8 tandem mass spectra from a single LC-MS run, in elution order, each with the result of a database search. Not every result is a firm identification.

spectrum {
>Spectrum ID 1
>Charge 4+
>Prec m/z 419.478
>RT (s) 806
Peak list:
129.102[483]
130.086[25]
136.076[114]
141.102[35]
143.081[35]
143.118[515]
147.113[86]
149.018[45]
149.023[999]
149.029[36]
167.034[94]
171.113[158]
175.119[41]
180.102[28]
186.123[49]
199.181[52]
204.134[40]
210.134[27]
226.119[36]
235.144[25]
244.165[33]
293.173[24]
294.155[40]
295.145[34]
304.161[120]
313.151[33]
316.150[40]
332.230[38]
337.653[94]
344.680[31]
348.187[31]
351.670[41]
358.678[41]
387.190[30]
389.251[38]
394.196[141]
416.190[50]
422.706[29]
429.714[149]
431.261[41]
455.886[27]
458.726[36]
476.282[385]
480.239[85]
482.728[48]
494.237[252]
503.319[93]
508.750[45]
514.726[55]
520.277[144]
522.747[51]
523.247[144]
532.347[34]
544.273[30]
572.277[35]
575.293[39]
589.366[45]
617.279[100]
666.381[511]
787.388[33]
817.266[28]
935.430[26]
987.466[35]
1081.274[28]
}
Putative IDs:
1. GVHEGHVAAEVISGK(cam)K	leaning, 75%
2. none of these	doubtful, 25%
Assignments: 129.102 a2, 476.282 y4, 494.237 b10++, 429.714 b9++, 394.196 b8++, 617.279 b6, 147.113 y1, 589.366 y5, 358.678 b7++, 294.155 b3, 332.230 y2, 389.251 y3, 987.466 b10, 787.388 b8, 130.086 y1-NH3

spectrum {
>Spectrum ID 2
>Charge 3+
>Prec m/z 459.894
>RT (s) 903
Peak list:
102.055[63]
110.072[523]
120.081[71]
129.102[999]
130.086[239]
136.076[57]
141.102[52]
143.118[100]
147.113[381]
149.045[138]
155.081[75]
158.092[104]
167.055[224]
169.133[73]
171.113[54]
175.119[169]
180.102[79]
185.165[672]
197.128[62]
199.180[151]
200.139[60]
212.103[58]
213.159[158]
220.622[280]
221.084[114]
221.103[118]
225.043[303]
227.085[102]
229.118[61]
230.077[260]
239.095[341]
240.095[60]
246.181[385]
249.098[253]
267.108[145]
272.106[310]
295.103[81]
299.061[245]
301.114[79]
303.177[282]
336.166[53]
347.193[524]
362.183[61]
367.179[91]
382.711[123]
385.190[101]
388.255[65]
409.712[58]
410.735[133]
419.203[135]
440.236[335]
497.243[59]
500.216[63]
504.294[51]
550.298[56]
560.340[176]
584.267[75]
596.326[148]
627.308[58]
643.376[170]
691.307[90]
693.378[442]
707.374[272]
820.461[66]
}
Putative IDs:
1. C(pyrocam)KIDNAPGVHGAR	leaning, 75%
2. none of these	doubtful, 25%
Assignments: 347.193 y7++, 110.072 immonium H, 693.378 y7, 440.236 y4, 272.106 b2, 303.177 y3, 220.622 y4++, 175.119 y1, 596.326 y6, 382.711 y8++, 158.092 y1-NH3, 385.190 b3, 367.179 b3-H2O, 301.114 internal-DNA, 500.216 b4, 497.243 y10++

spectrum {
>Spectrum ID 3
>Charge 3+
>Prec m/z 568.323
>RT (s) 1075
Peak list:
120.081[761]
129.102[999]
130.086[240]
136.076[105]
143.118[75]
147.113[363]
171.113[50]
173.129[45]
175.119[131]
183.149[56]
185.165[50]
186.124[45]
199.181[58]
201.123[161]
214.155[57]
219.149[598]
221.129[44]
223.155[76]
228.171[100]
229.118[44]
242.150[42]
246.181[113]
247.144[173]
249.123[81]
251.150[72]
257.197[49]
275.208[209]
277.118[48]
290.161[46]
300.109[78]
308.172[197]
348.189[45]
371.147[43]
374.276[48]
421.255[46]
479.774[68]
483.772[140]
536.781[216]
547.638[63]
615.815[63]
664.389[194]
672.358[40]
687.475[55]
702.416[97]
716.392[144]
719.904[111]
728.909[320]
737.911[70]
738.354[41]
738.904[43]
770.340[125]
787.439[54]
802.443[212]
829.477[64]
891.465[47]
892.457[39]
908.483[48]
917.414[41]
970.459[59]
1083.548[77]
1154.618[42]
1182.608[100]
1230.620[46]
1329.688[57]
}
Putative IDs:
1. VFEGN(deam)RPTNSILVKK	tentative, 55%
2. VFEGNRPTN(deam)SILVKK	tentative, 40%
Source protein: Glucose-6-phosphate isomerase (pgi, B6ELK8)
Position in protein: 463-477
Protein's organism: Aliivibrio salmonicida
Assignments (first sequence): 129.102 y1-H2O, 120.081 immonium F, 219.149 a2, 147.113 y1, 728.909 y13++, 130.086 y1-NH3, 802.443 y14++, 275.208 y2, 664.389 y12++, 247.144 b2, 201.123 internal-SI, 719.904 y13-H2O++, 228.171 internal-VK, 249.123 internal-FE-CO, 1329.688 b12, 687.475 y6, 257.197 y2-H2O, 277.118 internal-FE, 374.276 y3, 348.189 a3, 173.129 internal-SI-CO

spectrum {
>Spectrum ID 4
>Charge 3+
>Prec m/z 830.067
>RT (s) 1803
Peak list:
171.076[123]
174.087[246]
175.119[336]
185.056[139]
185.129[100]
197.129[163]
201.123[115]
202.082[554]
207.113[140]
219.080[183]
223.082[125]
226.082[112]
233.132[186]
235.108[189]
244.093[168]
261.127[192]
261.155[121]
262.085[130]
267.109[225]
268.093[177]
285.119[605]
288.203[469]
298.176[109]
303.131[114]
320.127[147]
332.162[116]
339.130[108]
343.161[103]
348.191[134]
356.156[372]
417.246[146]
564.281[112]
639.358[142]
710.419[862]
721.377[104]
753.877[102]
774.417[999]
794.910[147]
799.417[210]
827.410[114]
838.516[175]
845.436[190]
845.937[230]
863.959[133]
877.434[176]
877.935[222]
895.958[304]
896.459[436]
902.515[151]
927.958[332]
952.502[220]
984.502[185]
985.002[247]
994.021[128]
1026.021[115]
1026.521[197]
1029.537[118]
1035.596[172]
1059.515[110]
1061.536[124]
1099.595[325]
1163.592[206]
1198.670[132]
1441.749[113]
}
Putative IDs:
1. NSTAMLTTFNEVNM(diox)KPIM(ox)ELR	doubtful, 15%
2. NSTAM(ox)LTTFNEVNM(diox)KPIMELR	doubtful, 15%
3. NSTAM(ox)LTTFNEVNMKPIM(diox)ELR	doubtful, 5%
4. none of these	leaning, 65%
Assignments (first sequence): 774.417 y6, 710.419 y6-CH4SO, 285.119 b3-H2O, 202.082 b2, 288.203 y2, 356.156 b4-H2O, 175.119 y1, 174.087 a2, 838.516 y7-CH4SO, 902.515 y7, 417.246 y3, 185.056 b2-NH3, 303.131 b3, 564.281 y4, 343.161 internal-NEV

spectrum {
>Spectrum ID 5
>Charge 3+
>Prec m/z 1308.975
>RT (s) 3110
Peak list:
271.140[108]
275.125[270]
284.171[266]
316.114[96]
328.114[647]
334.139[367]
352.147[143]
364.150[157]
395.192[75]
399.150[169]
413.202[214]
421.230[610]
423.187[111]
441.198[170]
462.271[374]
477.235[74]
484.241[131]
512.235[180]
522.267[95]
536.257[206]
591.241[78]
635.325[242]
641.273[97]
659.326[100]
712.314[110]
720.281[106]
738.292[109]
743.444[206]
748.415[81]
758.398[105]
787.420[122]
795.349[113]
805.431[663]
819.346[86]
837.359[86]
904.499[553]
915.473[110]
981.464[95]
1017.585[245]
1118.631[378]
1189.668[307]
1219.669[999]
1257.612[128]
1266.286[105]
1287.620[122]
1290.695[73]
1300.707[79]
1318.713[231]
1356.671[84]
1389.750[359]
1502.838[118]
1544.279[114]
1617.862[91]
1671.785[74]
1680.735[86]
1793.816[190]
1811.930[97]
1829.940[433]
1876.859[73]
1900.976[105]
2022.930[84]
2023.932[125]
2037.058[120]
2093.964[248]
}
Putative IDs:
1. TSYAGEEVYIVDHSELTQAPDDIAEATIVGIVDHHK selected as M+2	confident, 99%
Molecular formula: C172H264N44O61
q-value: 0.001
Source protein: inorganic diphosphatase (ppaC, B6ES08)
Position in protein: 61-96
Protein's organism: Aliivibrio salmonicida
Assignments: 805.431 y7, 328.114 internal-PDD, 421.230 y3, 904.499 y8, 1829.940 y17, 1118.631 y10, 334.139 b3-H2O, 1389.750 y13, 1189.668 y11, 275.125 internal-HH, 284.171 y2, 2093.964 b19, 1017.585 y9, 635.325 y5, 1318.713 y12, 536.257 y4, 1793.816 b16, 512.235 internal-PDDIA, 441.198 internal-PDDI, 399.150 internal-APDD, 352.147 b3, 2023.932 b18 iso1, 787.420 y7-H2O, 1502.838 y14, 423.187 b4, 915.473 y17++, 738.292 b7, 720.281 b7-H2O, 1900.976 y18, 1811.930 y17-H2O, 641.273 internal-PDDIAE, 316.114 internal-GEE, 1617.862 y15, 1680.735 b15, 819.346 b8-H2O, 837.359 b8, 2022.930 b18, 748.415 y6, 1300.707 y12-H2O, 591.241 b6-H2O, 395.192 a4, 1876.859 b17-H2O

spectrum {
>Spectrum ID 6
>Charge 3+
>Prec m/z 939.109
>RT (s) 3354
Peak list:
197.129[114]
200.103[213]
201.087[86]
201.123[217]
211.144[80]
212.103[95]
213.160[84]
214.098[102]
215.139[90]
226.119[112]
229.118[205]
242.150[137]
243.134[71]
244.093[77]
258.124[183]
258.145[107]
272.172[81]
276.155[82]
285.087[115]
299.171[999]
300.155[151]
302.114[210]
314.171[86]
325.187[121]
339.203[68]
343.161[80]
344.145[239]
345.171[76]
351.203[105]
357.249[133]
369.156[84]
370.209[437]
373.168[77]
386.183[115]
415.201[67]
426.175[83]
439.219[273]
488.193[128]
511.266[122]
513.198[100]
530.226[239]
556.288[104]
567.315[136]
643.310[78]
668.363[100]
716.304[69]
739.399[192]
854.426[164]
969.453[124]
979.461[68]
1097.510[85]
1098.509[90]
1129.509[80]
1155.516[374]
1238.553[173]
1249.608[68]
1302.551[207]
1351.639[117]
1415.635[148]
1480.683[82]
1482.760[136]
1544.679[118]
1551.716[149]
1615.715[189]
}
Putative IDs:
1. GIQAWWDLDIAELM(ox)GEDDATKYEK selected as M+2	confident, 99%
Molecular formula: C125H185N29O43S
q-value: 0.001
Source protein: Isoleucine--tRNA ligase (ileS, B6EMY6)
Position in protein: 512-535
Protein's organism: Aliivibrio salmonicida
Assignments: 299.171 b3, 370.209 b4, 1155.516 y10, 439.219 y3, 344.145 internal-DLD, 530.226 internal-WDLD, 201.123 internal-DL-CO, 200.103 internal-QA, 302.114 internal-WD, 1302.551 y11, 229.118 internal-DL, 739.399 y6, 1615.715 y14, 258.124 internal-AW, 1238.553 y11-CH4SO, 854.426 y7, 300.155 internal-DIA, 1551.716 y14-CH4SO, 1415.635 y12, 242.150 internal-IQ, 567.315 y4, 488.193 internal-WWD, 969.453 y8, 1544.679 y13, 1351.639 y12-CH4SO, 386.183 internal-QAW, 258.145 y2-H2O, 556.288 b5, 668.363 y5, 215.139 internal-EL-CO, 314.171 internal-IAE, 201.087 internal-AE, 1097.510 y19-CH4SO++, 1480.683 y13-CH4SO, 276.155 y2, 1129.509 y19++, 373.168 internal-WW, 345.171 internal-WW-CO, 243.134 internal-EL

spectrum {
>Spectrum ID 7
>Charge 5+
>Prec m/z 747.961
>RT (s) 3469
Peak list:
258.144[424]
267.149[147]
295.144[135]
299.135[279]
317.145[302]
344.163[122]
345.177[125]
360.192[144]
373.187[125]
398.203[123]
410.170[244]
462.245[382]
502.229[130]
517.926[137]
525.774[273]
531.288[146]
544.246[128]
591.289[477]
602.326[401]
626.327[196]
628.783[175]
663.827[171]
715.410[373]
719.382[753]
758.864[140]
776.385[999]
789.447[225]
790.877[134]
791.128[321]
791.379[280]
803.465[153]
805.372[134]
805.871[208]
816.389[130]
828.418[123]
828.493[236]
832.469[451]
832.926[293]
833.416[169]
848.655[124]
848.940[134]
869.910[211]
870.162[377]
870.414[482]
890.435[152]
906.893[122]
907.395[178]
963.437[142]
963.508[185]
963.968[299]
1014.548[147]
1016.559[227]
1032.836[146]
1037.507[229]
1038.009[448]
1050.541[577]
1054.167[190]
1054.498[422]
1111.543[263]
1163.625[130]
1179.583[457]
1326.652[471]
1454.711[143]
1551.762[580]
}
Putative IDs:
1. SAVSGATPVM(ox)KDSEHFFFDLPQFESMLKEWTR selected as M+2	confident, 98%
Molecular formula: C169H249N41O51S2
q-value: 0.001
Source protein: Methionine--tRNA ligase (metG, B6EIY5)
Position in protein: 176-207
Protein's organism: Aliivibrio salmonicida
Assignments: 776.385 y12++, 719.382 y5, 1551.762 y12, 1050.541 y8, 591.289 y4, 1326.652 y10, 1179.583 y9, 832.469 y6, 1038.009 y16++ iso1, 258.144 b3, 1054.498 y25+++ iso1, 462.245 y3, 317.145 internal-SGAT, 963.968 y15++, 832.926 y13++, 525.774 y8++, 410.170 internal-FFD, 1037.507 y16++, 1054.167 y25+++, 963.508 y7, 663.827 y10++, 890.435 y14++, 267.149 internal-FF-CO, 360.192 y5++, 1454.711 y11, 517.926 y12+++, 295.144 internal-FF, 502.229 internal-PQFE, 345.177 b4, 373.187 internal-PQF, 344.163 internal-PVM(ox)

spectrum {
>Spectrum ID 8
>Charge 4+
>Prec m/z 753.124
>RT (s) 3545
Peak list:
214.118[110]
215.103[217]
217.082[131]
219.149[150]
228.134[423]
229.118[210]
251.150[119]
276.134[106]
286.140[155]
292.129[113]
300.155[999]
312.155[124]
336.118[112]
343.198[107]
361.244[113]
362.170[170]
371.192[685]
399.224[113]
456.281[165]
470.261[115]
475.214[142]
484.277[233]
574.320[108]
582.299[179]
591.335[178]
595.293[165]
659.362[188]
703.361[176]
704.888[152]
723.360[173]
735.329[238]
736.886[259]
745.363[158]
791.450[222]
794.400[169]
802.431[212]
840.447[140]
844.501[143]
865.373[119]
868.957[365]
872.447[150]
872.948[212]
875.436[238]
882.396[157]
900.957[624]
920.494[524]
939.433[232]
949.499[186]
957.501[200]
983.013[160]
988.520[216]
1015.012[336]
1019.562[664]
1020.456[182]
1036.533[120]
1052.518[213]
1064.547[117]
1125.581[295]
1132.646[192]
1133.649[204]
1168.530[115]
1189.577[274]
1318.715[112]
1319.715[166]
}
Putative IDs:
1. NLTDYGAFVDLGGVDGLLHITDMAW(diox)KR	tentative, 55%
2. NLTDYGAFVDLGGVDGLLHITDM(diox)AWKR	doubtful, 35%
Source protein: 30S ribosomal protein S1 (rpsA, B6EIY0)
Position in protein: 201-227
Protein's organism: Aliivibrio salmonicida
Assignments (first sequence): 900.957 y16++, 228.134 b2, 1015.012 y18++, 1189.577 y9, 736.886 y12++, 735.329 b7, 939.433 y7, 1052.518 y8, 872.948 y15++ iso1, 957.501 y17++, 723.360 y5, 362.170 internal-FVD, 794.400 y13++, 595.293 y9++, 882.396 b8, 286.140 internal-DLG, 872.447 y15++, 312.155 b3-NH3, 865.373 b8-NH3, 1064.547 y19++, 399.224 internal-DGLL, 292.129 internal-YGA, 336.118 internal-DYG, 214.118 internal-GGV, 276.134 internal-GAF

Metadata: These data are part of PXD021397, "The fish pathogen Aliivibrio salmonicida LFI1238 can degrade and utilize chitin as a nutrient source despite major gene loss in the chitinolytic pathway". Organism: Aliivibrio salmonicida LFI1238. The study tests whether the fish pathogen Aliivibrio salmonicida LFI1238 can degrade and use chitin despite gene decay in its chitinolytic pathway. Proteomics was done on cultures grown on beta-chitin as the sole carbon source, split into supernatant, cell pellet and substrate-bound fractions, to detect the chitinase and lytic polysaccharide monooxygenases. Sample conditions: strain: LFI1238; medium: minimal medium with 1% beta-chitin as sole carbon source; time: mid-exponential phase. Digestion of the proteins employed trypsin. Instrument: Q Exactive; fragmentation: HCD.